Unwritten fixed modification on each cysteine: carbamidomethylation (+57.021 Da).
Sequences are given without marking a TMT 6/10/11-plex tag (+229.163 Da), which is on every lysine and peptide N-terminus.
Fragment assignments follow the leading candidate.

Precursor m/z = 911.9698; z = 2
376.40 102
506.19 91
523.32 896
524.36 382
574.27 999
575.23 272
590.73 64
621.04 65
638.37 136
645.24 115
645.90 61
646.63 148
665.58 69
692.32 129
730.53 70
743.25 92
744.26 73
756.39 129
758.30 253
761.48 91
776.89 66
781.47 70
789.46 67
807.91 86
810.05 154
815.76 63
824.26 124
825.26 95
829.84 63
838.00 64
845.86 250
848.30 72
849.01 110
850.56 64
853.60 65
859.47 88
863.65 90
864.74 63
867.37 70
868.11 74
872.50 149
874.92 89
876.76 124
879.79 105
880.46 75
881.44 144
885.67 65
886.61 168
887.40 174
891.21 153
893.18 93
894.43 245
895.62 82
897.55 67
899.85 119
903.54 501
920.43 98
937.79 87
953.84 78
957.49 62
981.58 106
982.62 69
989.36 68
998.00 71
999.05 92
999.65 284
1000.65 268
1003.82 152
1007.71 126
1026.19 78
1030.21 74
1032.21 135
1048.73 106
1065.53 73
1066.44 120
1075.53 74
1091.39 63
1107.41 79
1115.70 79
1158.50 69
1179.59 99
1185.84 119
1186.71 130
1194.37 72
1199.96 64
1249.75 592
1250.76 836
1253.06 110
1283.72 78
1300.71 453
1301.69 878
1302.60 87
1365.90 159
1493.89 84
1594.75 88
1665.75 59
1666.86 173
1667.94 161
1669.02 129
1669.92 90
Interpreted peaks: y4 (376.40), y5-NH3 (506.19), y5 (523.32), y5 M+1 (524.36), b3 (574.27), b3 M+1 (575.23), y6 (638.37), b4 (645.24), a5 (730.53), b5 (758.30), y7 (824.26), b6 (886.61), y8-NH3 (920.43), b7-H2O (981.58), b7 (999.65), y9 (1065.53), b8 (1185.84), y11 (1249.75), b9-NH3 (1283.72), b9 (1300.71)
Proposed peptide: TQDALQLWDFGSGR [confident, 99%]
Modified residues: only the fixed ones; Calculated mass: 1821.9213 Da; Precursor error: +2.1 ppm; Matched intensity: 35%; Organism: Paratrimastix pyriformis; Order not shown by the fragments: T1-D3, G11-R14

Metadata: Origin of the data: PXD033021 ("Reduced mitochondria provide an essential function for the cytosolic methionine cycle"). Species sampled: Paratrimastix pyriformis. Conditions of this sample: material: cells; tmt channels: differential centrifugation subcellular fractions (LOPIT). Proteolysis was carried out with trypsin. The instrument was Orbitrap Fusion, and the fragmentation method was CID. MS2 resolution: low (0.5 m/z tolerance).